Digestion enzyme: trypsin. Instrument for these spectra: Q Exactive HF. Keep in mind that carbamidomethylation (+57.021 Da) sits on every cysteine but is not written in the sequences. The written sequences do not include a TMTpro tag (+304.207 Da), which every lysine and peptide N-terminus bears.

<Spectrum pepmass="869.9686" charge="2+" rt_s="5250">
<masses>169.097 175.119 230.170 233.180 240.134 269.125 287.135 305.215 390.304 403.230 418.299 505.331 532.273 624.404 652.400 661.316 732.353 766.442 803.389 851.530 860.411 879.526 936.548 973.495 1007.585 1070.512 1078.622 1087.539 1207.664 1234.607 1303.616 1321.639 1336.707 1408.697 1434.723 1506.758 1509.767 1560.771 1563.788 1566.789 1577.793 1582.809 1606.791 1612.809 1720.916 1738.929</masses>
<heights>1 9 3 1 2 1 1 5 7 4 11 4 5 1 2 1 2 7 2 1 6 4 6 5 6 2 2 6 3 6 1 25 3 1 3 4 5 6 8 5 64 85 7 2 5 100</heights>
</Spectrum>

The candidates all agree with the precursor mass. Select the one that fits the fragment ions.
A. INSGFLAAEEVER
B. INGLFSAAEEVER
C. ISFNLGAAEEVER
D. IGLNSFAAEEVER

C - ISFNLGAAEEVER. The counts of b and y ions that match are 13 for A, 13 for B, 21 for C and 13 for D.

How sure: near certain
Identified fragments: 175.12: y1, 287.14: y2-NH3, 305.22: cleaved tag, 390.30: a1, 403.23: y3, 418.30: b1, 505.33: b2, 532.27: y4, 624.40: a3, 652.40: b3, 661.32: y5, 732.35: y6, 766.44: b4, 803.39: y7, 851.53: a5, 860.41: y8, 879.53: b5, 936.55: b6, 973.50: y9, 1007.59: b7, 1070.51: y10-NH3, 1078.62: b8, 1087.54: y10, 1207.66: b9, 1234.61: y11, 1321.64: y12, 1336.71: b10, 1738.93: parent